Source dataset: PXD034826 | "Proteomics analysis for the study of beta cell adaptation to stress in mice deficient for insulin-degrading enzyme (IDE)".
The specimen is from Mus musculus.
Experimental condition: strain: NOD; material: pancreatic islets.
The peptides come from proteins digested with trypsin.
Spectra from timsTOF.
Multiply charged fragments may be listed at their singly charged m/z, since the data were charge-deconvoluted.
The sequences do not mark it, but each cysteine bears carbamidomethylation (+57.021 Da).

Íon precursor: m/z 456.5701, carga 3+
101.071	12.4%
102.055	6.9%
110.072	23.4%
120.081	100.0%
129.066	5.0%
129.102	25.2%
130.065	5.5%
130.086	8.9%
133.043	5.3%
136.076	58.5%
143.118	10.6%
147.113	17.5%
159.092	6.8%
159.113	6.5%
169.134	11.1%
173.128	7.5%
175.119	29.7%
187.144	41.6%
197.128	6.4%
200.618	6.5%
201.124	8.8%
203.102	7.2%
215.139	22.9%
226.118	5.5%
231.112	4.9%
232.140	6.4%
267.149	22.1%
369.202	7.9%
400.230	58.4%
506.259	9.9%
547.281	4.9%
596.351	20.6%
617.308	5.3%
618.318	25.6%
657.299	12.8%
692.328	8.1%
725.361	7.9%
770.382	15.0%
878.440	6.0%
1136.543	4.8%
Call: TLQFSVWHHGR
Posterior probability: 99%
Mods: none
Matched intensity: 43%
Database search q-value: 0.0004
Measured neutral mass: 1366.688 Da
Peak annotations: 120.08 -> imm(F); 187.14 -> a2; 175.12 -> y1; 110.07 -> imm(H); 215.14 -> b2; 101.07 -> imm(Q); 506.26 -> y4; 692.33 -> y5; 369.20 -> y3; 159.09 -> imm(W); 232.14 -> y2; 197.13 -> b2-18; 878.44 -> y7; 1136.54 -> b9